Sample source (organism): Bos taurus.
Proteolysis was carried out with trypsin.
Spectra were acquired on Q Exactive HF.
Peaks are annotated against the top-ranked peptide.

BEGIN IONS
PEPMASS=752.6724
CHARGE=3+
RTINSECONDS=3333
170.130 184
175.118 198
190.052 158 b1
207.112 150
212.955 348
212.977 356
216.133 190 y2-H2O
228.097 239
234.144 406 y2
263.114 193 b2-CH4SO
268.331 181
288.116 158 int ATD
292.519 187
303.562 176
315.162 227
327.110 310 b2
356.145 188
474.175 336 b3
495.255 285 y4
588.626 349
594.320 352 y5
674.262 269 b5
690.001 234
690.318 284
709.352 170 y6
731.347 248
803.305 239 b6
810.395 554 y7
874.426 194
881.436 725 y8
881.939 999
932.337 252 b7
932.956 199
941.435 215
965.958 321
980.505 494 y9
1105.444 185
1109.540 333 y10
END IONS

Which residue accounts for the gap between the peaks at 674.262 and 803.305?
A gap of 129.043 fits glutamate (E), residue mass 129.043.

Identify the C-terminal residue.
K, that is, lysine.

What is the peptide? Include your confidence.
(ac)-M(ox)HFEAEESKEVATDVFNSK
Certainty: very strong, 99%
Close rivals: nothing close

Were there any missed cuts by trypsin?
Uncut after K9; total 1.

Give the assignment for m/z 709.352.
m/z 709.352 corresponds to y6, i.e. the last 6 residues (DVFNSK), charge 1+.

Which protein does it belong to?
Tumor necrosis factor alpha-induced protein 8 (TNFAIP8, A4IF78), residues 1 to 19.